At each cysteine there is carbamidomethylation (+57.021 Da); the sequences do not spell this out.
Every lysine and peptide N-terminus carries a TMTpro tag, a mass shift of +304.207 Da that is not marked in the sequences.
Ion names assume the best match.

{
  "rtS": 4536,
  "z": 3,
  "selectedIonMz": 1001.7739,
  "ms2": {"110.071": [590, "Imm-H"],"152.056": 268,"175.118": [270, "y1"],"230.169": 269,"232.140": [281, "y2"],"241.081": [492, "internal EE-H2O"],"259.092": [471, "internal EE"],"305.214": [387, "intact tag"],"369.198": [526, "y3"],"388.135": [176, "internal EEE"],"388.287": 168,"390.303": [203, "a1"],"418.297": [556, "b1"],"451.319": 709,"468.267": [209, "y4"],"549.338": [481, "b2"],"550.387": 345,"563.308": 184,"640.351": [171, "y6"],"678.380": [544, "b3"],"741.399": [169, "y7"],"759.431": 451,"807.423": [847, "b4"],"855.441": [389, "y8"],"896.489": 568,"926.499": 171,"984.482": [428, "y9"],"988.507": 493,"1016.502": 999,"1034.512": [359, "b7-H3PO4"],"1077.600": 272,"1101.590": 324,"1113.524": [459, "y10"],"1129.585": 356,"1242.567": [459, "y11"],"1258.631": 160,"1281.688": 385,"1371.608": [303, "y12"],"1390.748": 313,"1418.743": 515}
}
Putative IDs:
1. IMEETS[Phospho]GIEEEEEEENTTAVHGR | more likely than not, 65%
2. IMEET[Phospho]SGIEEEEEEENTTAVHGR | less likely, 30%
Too few site-determining ions to place the modification firmly.
Species: Mus musculus
Precursor neutral mass: 3002.300 Da

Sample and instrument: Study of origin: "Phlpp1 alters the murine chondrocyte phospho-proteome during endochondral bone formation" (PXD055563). The sample was prepared from Mus musculus. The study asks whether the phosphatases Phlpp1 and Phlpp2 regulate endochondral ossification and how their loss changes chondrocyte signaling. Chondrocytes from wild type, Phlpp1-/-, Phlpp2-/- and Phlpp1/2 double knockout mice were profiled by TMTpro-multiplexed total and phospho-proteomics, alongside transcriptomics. Proteolysis was carried out with trypsin. The instrument was Orbitrap Fusion Lumos.